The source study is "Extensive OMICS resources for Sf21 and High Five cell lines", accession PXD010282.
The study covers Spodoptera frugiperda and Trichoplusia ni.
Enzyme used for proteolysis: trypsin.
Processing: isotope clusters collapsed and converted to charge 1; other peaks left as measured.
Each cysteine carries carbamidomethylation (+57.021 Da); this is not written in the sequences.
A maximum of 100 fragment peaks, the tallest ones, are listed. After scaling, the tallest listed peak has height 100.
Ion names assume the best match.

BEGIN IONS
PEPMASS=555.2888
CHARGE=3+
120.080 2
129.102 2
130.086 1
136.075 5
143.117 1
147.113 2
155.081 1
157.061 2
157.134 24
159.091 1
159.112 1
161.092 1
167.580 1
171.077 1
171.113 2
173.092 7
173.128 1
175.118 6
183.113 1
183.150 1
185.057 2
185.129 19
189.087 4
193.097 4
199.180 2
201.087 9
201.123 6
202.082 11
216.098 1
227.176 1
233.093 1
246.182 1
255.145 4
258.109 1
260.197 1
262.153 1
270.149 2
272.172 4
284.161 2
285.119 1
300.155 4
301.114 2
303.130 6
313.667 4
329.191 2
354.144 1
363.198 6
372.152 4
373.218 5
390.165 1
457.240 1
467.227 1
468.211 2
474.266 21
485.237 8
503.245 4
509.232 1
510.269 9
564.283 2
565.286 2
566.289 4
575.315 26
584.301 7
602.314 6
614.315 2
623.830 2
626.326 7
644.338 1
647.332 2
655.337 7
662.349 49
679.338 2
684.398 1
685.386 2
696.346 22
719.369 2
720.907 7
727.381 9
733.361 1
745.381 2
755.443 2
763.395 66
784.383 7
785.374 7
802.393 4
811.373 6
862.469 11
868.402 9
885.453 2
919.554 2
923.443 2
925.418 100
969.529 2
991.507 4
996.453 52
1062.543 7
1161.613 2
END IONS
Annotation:
y1 175.12
y2 272.17
y3 373.22
y4 474.27
y5 575.32
y6 662.35
y7 763.40
y8 862.47
y9 991.51
y10 1062.54
y11 1161.61
b2 202.08
b3 303.13
b4 390.17
b5 503.25
b6 602.31
b8 802.39
y2-NH3 255.15
y4-NH3 457.24
y6-H2O 644.34
y7-H2O 745.38
b2-NH3 185.06
b3-H2O 285.12
b4-H2O 372.15
b5-H2O 485.24
b6-H2O 584.30
b7-H2O 655.34
b8-H2O 784.38
b8-NH3 785.37
internal VA-CO 143.12
internal TS-CO 161.09
internal TS-H2O 171.08
internal VA 171.11
internal AE-CO 173.09
internal SL-CO 173.13
internal SL-H2O 183.11
internal TS 189.09
internal AE 201.09
internal SL 201.12
internal NT 216.10
internal VAE 300.16
Best hit: SNTSLVAEVTSTTTPR
Posterior probability: 99%
Mods: none
Calculated mass: 1662.8424 Da
Bond coverage: 14 of 15
Order not shown by the fragments: S1-N2